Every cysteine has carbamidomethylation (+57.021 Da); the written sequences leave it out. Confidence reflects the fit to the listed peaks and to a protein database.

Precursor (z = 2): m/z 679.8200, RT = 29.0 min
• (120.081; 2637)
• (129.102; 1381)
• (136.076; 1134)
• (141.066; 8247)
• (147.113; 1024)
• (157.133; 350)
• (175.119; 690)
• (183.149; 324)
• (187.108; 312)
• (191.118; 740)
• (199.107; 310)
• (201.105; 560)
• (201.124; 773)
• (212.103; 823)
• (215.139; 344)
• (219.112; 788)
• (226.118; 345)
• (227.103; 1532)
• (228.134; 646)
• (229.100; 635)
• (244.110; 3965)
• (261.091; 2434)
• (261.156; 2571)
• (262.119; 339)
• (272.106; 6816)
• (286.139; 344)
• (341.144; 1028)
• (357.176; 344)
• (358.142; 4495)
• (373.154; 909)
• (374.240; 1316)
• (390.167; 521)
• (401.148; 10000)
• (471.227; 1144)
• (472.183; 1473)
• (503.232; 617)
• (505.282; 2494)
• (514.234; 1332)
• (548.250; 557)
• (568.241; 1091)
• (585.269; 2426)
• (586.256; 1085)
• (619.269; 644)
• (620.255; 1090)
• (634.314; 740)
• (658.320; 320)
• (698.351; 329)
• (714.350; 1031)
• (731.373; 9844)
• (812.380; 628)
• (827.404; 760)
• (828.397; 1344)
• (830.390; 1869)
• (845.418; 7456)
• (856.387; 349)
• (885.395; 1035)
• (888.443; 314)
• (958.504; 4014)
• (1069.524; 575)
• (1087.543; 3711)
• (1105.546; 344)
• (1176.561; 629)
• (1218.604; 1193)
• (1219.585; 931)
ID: (carb)-PMEINPEMLNK - 0.90
Modifications: carbamylation on the N-terminus
Elemental formula: C57H95N15O19S2
Theoretical neutral mass: 1357.6370 Da
Error: -8.5 ppm
Share of listed intensity explained: 78%
Cleavages seen: 10 of 10
Protein: Ubiquitin carboxyl-terminal hydrolase isozyme L1 (UCHL1, P09936)
Location: 5-15
Neutral mass: 1357.625 Da
Peaks accounted for: 147.11 y1 | 261.16 y2 | 374.24 y3 | 505.28 y4 | 634.31 y5 | 731.37 y6 | 845.42 y7 | 958.50 y8 | 1087.54 y9 | 141.07 b1 | 272.11 b2 | 401.15 b3 | 514.23 b4 | 129.10 y1-H2O | 714.35 y6-NH3 | 827.40 y7-H2O | 828.40 y7-NH3 | 1069.52 y9-H2O | 244.11 a2 | 373.15 a3 | 199.11 PE-CO internal | 212.10 NP internal | 227.10 PE internal | 228.13 IN internal | 261.09 ME internal | 341.14 NPE internal | 357.18 EIN internal | 358.14 PEM internal | 471.23 PEML internal | 472.18 NPEM internal | 585.27 PEMLN internal

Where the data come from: The sample material stems from Homo sapiens. Sample conditions: run type: fraction series; strain: HEK293; material: cells; fraction: 03. Digestion of the proteins employed trypsin. Fragmentation used: HCD.